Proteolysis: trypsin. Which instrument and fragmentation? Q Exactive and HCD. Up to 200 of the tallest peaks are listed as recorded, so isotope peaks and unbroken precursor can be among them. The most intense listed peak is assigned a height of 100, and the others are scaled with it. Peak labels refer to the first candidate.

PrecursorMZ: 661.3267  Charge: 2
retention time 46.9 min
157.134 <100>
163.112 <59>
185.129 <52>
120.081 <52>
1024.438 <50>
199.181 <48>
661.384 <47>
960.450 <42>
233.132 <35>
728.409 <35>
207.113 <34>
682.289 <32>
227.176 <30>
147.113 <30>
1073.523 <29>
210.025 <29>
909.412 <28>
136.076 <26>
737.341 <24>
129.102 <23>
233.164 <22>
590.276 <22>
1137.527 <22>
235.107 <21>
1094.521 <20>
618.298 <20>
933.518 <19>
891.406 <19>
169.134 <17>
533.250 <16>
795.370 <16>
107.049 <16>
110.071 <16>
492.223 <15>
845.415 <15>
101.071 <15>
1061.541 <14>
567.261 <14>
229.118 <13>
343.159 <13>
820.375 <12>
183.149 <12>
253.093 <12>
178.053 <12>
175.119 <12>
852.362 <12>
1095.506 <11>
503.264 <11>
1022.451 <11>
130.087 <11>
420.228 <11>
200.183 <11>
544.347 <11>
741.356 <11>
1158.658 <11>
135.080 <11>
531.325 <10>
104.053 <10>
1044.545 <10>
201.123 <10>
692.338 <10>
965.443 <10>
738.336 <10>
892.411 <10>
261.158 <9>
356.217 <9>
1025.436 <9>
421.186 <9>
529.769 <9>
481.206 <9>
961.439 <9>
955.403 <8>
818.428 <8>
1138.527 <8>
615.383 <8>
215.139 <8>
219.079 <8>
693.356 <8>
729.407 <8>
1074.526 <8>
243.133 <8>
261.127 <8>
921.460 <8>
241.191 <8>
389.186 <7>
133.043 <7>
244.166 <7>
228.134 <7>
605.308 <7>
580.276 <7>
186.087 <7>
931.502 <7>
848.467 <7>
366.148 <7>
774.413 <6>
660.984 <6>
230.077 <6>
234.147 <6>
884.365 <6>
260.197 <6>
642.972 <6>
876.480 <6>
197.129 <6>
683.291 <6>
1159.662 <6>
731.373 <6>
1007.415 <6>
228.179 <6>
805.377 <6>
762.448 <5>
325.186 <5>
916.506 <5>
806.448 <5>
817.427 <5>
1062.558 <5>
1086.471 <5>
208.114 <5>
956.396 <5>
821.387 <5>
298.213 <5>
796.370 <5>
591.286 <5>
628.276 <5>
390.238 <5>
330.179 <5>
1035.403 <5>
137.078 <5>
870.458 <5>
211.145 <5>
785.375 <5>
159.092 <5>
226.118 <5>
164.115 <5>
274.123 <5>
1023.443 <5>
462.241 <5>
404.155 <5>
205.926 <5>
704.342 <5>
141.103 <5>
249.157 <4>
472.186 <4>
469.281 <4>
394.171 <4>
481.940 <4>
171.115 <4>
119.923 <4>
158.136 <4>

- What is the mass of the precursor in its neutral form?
  Computed: 1320.639 Da. Method: (m/z − 1.00728) × 2.

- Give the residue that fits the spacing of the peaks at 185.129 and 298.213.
  The residue mass of leucine or isoleucine (L/I) is 113.084, which matches the gap of 113.084.

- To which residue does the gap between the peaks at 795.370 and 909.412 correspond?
  Gap of 114.042 observed, consistent with residue mass 114.043 for asparagine (N).

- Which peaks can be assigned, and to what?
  {"104.05": "imm. M", "129.10": "y1-H2O", "130.09": "y1-NH3", "133.04": "imm. C(cam)", "147.11": "y1", "157.13": "a2", "158.14": "a2 isotope", "185.13": "b2", "260.20": "y2", "298.21": "b3", "343.16": "internal IDN", "389.19": "y6-H2O^2+", "420.23": "y3", "503.26": "y4-CH4SO", "567.26": "y4", "682.29": "y5", "683.29": "y5 isotope", "731.37": "y6-CH4SO", "795.37": "y6", "796.37": "y6 isotope", "845.42": "y7-CH4SO", "891.41": "y7-H2O", "892.41": "y7-H2O isotope", "909.41": "y7", "960.45": "y8-CH4SO", "1007.42": "y8-NH3", "1024.44": "y8", "1025.44": "y8 isotope", "1073.52": "y9-CH4SO", "1074.53": "y9-CH4SO isotope", "1137.53": "y9", "1138.53": "y9 isotope"}

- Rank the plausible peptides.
  AIIDNIDM(+15.99)C(+57.02)IK 99%
Probable co-eluting peptide: ILELC(+57.02)SIAC(+57.02)NK, 2+, precursor 660.84. Ions: b2 227.18, b3 356.22, y3 421.19, y4 492.22, y5 605.31, y6 692.34